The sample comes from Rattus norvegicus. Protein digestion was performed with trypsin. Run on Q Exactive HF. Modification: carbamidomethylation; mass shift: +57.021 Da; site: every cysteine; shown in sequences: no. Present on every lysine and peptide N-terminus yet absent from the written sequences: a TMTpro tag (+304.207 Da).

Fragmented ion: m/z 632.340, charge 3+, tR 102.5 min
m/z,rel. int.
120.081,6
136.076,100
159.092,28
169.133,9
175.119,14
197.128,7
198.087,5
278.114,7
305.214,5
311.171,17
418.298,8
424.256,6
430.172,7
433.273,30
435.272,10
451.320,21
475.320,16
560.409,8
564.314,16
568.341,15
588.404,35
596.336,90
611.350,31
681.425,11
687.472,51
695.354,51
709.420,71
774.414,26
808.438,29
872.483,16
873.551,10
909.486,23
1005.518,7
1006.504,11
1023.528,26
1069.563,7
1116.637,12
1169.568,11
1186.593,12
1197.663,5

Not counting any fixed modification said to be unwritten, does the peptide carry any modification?
None.

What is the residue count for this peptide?
13 residues long.

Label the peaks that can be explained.
120.081 is immonium F, 136.076 is immonium Y, 175.119 is y1, 278.114 is internal-YN, 305.214 is cleaved tag, 433.273 is b2, 435.272 is y3, 564.314 is y4, 568.341 is a3, 596.336 is b3, 681.425 is a4, 695.354 is y5, 709.420 is b4, 808.438 is y6, 872.483 is b5, 909.486 is y7, 1005.518 is y8-H2O, 1006.504 is y8-NH3, 1023.528 is y8, 1069.563 is b7-H2O, 1169.568 is y9-NH3, 1186.593 is y9

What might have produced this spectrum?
{"GAYIYNTLMEFIR": "99%"}

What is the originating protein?
Threonine--tRNA ligase 1, cytoplasmic (Tars1, Q5XHY5), residues 321 to 333 (not unique: other genes encoding it, 1).

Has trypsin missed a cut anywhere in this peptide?
None were missed.

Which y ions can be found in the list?
y1, y3, y4, y5, y6, y7, y8 and y9.

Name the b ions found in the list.
b2, b3, b4 and b5.